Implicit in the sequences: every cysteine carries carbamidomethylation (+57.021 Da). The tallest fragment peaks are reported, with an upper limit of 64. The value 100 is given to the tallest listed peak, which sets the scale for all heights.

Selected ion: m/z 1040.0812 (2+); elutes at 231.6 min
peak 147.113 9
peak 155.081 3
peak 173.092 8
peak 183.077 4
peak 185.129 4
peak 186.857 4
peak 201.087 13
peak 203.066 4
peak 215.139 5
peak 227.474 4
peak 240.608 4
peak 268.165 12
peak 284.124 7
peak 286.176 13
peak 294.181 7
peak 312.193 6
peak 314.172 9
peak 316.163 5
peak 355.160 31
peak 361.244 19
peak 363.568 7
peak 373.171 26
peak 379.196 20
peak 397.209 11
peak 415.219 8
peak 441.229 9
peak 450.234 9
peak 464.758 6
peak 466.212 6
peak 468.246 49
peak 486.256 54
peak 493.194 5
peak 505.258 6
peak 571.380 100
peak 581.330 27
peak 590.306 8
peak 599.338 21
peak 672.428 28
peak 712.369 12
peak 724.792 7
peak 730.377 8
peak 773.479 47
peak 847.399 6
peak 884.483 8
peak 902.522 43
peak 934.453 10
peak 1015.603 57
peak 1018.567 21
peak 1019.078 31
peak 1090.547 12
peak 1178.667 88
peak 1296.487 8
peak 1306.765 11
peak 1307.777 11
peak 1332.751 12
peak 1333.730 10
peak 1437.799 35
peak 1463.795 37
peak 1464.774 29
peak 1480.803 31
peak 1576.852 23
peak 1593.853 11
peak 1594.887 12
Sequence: EAITAIMK[Carbamyl]YIETTPLTIK
Confidence: 90%
Elemental formula: C94H159N21O29S | Monoisotopic mass: 2078.1333 Da | Mass error: +7.0 ppm | Backbone bonds with an ion: 14 of 17 | Protein's organism: Homo sapiens | Stretches of unproven order: E1-A2, P14-L15, T16-I17
Ions assigned: 147.113 y1, 173.092 a2, 183.077 b2-H2O, 185.129 internal AI, 201.087 b2, 215.139 internal IT, 286.176 a3, 294.181 internal TPL-H2O, 312.193 internal TPL, 314.172 b3, 361.244 y3, 397.209 b4-H2O, 415.219 b4, 466.212 internal MK[Carbamyl]Y, 468.246 b5-H2O, 486.256 b5, 571.380 y5, 581.330 b6-H2O, 599.338 b6, 672.428 y6, 712.369 b7-H2O, 730.377 b7, 773.479 y7, 902.522 y8, 1015.603 y9, 1178.667 y10, 1332.751 y11-NH3, 1463.795 y12-NH3, 1480.803 y12, 1576.852 y13-NH3

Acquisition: Source species: Homo sapiens. The sample: strain: LoVo. The digestion used trypsin. Which fragmentation method? HCD.